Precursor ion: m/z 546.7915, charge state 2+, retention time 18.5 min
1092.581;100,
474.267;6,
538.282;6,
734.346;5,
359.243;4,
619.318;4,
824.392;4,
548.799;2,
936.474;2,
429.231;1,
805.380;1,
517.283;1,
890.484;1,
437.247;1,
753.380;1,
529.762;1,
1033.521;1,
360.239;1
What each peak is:
  359.243 y3
  474.267 y4
  538.282 precursor-NH3 2+
  619.318 b5
  734.346 b6
  805.380 b7
  936.474 y8
  1092.581 precursor
Peptide call: RIAYDDAIR
Est. probability: 99%
Other possibilities: none
Modifications: none
Matched intensity: 90%
Backbone bonds with an ion: 4 of 8
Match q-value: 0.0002

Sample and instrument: Origin (species): Brucella abortus. Proteins were cut into peptides with trypsin. These spectra were measured on timsTOF Pro.